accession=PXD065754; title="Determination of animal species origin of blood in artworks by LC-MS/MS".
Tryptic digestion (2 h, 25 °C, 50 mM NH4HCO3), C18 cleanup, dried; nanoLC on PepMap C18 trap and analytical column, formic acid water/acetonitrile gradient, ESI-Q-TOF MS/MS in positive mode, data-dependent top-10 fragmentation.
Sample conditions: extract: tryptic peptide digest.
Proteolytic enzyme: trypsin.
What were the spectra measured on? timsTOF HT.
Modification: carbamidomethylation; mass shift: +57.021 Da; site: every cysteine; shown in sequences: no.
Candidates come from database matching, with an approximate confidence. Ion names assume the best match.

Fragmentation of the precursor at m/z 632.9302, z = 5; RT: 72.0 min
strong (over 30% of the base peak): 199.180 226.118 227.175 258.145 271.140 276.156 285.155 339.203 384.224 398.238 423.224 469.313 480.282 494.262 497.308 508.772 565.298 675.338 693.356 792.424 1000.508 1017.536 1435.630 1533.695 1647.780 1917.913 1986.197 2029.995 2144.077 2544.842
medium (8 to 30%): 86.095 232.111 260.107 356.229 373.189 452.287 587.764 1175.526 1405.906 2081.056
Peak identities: [(276.156, "y2 +Q[Deamidated]K"), (423.224, "y3 +F"), (494.262, "y4 +A"), (565.298, "y5 +A"), (693.356, "y6 +Q"), (792.424, "y7 +V"), (1017.536, "y9 +PQ"), (227.175, "b2 +LL"), (398.238, "b4 +GN"), (497.308, "b5 +V"), (2144.077, "b19"), (258.145, "y2-H2O"), (1000.508, "y9-NH3"), (480.282, "b5-NH3"), (199.180, "a2"), (469.313, "a5"), (226.118, "int. PQ"), (232.111, "int. VC-CO"), (260.107, "int. VC"), (271.140, "int. GNV"), (285.155, "int. LGN"), (373.189, "int. LVC"), (384.224, "int. LGNV"), (86.095, "imm L/I")]
Assignment: LLGNVLVCVLAHHFGHDFNPQVQAAFQ[Deamidated]K
Confidence: probable
Modifications: deamidation on Q27
Chemical formula: C145H218N40O38S
Precursor error: +2.2 ppm
Intensity explained: 64%
Order taken from the database: G3-N4, L6-N19, P20-Q21, Q27-K28